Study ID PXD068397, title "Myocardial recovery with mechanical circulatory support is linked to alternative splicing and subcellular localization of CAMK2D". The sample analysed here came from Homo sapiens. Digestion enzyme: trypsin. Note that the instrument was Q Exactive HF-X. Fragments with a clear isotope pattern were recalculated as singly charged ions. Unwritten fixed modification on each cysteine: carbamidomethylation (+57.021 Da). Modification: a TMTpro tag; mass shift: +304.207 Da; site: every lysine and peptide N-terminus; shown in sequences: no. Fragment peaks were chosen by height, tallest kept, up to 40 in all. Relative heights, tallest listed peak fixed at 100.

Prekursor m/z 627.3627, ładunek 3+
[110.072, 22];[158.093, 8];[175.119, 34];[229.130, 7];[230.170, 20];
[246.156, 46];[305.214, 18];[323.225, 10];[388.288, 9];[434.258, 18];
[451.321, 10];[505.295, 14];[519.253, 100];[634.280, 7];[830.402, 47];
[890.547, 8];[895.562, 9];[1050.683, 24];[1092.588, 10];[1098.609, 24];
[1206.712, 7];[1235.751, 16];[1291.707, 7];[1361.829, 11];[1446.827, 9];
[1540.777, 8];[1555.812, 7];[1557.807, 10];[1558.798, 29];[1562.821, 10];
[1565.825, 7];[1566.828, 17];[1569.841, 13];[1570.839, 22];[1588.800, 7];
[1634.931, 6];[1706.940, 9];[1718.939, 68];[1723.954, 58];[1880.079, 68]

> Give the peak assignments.
175.12 = y1 | 246.16 = y2 | 519.25 = y5 | 634.28 = y6 | 830.40 = y8 | 1446.83 = y11 | 434.26 = b1 | 505.30 = b2 | 1050.68 = b4 | 1361.83 = b7 | 1634.93 = b10 | 158.09 = y1-NH3 | 229.13 = y2-NH3 | 1880.08 = parent | 305.21 = whole tag

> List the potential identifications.
EALKPVDSGEAR
Posterior probability: 99%

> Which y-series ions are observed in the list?
y1, y2, y5, y6, y8 and y11.

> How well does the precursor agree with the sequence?
The calculated value is m/z 627.3626, and the resulting error is +0.1 ppm.

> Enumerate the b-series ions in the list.
b1, b2, b4, b7 and b10.

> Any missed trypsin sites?
Count: 0.